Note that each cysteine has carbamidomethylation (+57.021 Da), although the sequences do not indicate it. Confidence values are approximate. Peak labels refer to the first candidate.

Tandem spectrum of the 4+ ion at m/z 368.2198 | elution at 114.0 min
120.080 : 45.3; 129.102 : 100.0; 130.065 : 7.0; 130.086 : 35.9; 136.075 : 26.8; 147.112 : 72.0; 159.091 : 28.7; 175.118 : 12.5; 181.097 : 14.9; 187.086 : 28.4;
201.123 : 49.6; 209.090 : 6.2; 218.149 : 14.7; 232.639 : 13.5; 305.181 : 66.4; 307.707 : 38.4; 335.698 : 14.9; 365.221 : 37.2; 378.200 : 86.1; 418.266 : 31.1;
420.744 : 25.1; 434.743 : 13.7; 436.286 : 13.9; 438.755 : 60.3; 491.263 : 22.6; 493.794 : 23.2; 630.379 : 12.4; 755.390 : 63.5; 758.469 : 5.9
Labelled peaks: 129.10: y1-H2O+, 130.09: y1-NH3+, 136.08: Imm-Y, 147.11: y1+, 201.12: y2-NH3+, 218.15: y2+, 232.64: b4++, 305.18: y3+, 378.20: b7++, 418.27: y4+, 434.74: b8++, 755.39: b7+
Peptide call: RLHGAYGLALISAK
Assignment confidence: high, 99%
Elemental formula: C67H112N20O17
Calculated monoisotopic mass: 1468.8514 Da
Mass error: -0.9 ppm
Share of listed intensity explained: 59%
Bond coverage: 7 of 13
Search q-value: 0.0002
Taxon: Pseudomonas putida
Measured neutral mass: 1468.850 Da
Order not fixed by the main ion series: R1-G4, A5-G7, A9-L10

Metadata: In terms of species, the sample is from Pseudomonas putida KT2440. Conditions of this sample: strain: PaW85 (KT2440 isogenic); material: whole cells; genotype: rluA deletion; medium: M9 glucose + casamino acids; time: mid-log phase. Cleaved with trypsin. Instrument for these spectra: LTQ Orbitrap XL.